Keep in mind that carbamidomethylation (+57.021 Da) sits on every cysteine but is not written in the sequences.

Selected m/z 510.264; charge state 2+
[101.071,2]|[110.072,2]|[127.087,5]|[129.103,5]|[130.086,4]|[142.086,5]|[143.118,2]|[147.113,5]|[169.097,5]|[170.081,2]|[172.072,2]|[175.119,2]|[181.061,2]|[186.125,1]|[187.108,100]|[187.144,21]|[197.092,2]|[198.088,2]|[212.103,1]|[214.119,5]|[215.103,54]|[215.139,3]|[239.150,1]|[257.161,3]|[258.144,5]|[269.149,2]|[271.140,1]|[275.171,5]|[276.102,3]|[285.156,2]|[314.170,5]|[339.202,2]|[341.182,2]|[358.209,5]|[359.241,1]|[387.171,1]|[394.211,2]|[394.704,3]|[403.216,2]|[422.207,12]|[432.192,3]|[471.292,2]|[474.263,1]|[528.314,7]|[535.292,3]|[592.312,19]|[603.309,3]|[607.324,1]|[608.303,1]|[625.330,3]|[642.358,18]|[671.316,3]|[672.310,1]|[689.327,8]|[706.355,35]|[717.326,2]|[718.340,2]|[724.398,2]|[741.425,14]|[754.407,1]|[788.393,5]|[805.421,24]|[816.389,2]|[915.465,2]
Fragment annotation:
m/z 147.113: y1 +K
m/z 275.171: y2 +Q
m/z 422.207: y3 +M(ox)
m/z 535.292: y4 +L
m/z 592.312: y5 +G
m/z 706.355: y6 +N
m/z 805.421: y7 +V
m/z 403.216: y7(2+)
m/z 215.103: b2 +DV
m/z 314.170: b3 +V
m/z 129.103: y1-H2O
m/z 130.086: y1-NH3
m/z 257.161: y2-H2O
m/z 258.144: y2-NH3
m/z 358.209: y3-CH4SO
m/z 471.292: y4-CH4SO
m/z 528.314: y5-CH4SO
m/z 642.358: y6-CH4SO
m/z 689.327: y6-NH3
m/z 741.425: y7-CH4SO
m/z 788.393: y7-NH3
m/z 394.704: y7-NH3(2+)
m/z 197.092: b2-H2O
m/z 187.108: a2
m/z 172.072: int(NG)
m/z 186.125: int(VN-CO)
m/z 214.119: int(VN)
m/z 271.140: int(VNG)
m/z 276.102: int(M(ox)Q)
m/z 285.156: int(NGL)
m/z 432.192: int(NGLM(ox))
m/z 101.071: immonium Q
Candidate sequences:
- DVVNGLM(ox)QK, 99%
Formula: C42H74N12O15S | Monoisotopic mass: 1018.5117 Da | Explained intensity: 81% | Bonds covered: 7 of 8 | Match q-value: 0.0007 | Order not shown by the fragments: D1-V2

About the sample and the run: The study covers Homo sapiens and Burkholderia thailandensis. Conditions of this sample: extract: total lysate (input); fraction: gel band 9. The proteins were cleaved with trypsin. Analysis was carried out on Q Exactive.